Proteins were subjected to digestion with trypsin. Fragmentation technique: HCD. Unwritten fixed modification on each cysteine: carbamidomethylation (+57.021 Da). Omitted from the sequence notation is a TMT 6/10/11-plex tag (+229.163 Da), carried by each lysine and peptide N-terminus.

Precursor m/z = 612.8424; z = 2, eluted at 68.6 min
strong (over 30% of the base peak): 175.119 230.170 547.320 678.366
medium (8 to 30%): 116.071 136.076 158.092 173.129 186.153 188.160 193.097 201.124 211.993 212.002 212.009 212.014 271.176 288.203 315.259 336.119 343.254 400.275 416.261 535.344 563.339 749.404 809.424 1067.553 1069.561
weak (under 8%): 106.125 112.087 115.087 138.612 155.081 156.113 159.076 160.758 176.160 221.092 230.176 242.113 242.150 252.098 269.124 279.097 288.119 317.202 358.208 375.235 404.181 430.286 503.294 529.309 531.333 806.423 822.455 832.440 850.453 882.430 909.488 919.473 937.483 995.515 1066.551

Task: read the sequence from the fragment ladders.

Neutral mass 1223.670 Da (precursor m/z 612.8424, 2+).

We read the y series from the C-terminus, starting from water plus a proton (19.018):
y1 175.119: +156.101 = R
y2 288.203: +113.084 = L/I
y3 375.235: +87.032 = S
y5 547.320: +172.085 = a gap that fits A + T (order open)
y(n) 882.430: +335.110 = an unresolved gap
Last y ion to MH+: 342.25 = L/I with the terminal +229.16

b ions, from the N-terminus, starting at a proton (1.007):
b1 343.254: +342.247 = L/I with the terminal +229.16
b2 400.275: +57.021 = G
b3 563.339: +163.064 = Y
b4 678.366: +115.027 = D
b5 749.404: +71.038 = A
b6 850.453: +101.049 = T
b7 937.483: +87.030 = S
Delta (MH+ - H2O - last b): 269.18 = a gap that fits L/I + R (order open)

It matches LGYDATSIR, which is 1223.671 Da by calculation. Caveat: nothing in these steps tells L from I.

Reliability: high, 99%
Annotation: imm. R-NH3 112.087, imm. Y 136.076, y1-NH3 158.092, internal SI-CO 173.129, y1 175.119, internal GY-CO 193.097, internal SI 201.124, internal GY 221.092, cleaved tag 230.170, y2-NH3 271.176, internal YD 279.097, internal DAT 288.119, y2 288.203, a1 315.259, internal GYD 336.119, b1 343.254, y3-NH3 358.208, y3 375.235, b2 400.275, y5-H2O 529.309, a3 535.344, y5 547.320, b3 563.339, b4 678.366, b5 749.404, a6 822.455, b6-H2O 832.440, b6 850.453, y8 882.430, a7 909.488, b7-H2O 919.473, b7 937.483